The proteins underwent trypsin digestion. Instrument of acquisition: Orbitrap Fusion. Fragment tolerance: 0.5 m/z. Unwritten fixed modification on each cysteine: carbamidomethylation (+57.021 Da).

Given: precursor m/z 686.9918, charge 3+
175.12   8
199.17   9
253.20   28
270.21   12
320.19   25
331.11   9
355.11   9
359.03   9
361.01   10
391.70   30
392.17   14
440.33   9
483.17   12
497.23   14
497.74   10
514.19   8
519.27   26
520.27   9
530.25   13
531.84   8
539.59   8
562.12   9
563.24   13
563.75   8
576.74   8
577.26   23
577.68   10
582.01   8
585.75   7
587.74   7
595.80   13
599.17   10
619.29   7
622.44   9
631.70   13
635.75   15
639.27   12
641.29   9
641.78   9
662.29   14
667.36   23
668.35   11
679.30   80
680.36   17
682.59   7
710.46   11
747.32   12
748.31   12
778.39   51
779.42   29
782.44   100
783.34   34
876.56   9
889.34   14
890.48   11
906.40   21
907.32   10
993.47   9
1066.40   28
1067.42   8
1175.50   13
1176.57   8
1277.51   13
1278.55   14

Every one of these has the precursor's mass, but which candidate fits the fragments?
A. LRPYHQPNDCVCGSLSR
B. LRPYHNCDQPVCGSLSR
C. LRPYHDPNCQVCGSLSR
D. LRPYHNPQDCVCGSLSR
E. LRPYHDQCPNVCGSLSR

C
Matching b and y ions: 8 for A, 10 for B, 18 for C, 10 for D and 12 for E.

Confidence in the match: firm
Fragment annotation: y1+ at 175.12, y5+ at 519.27, y6+ at 679.30, y7+ at 778.39, y8+ at 906.40, y9+ at 1066.40, y11+ at 1277.51, y11++ at 639.27, b2+ at 270.21, b4+ at 530.25, b5+ at 667.36, b6+ at 782.44, b6++ at 391.70, b7++ at 440.33, b8+ at 993.47, b8++ at 497.23, b9++ at 577.26, b10++ at 641.78, y6-NH3+ at 662.29, b2-NH3+ at 253.20, y5+ M+1 at 520.27, b5+ M+1 at 668.35, y6+ M+1 at 680.36, y7+ M+1 at 779.42, b6+ M+1 at 783.34, y8+ M+1 at 907.32, y9+ M+1 at 1067.42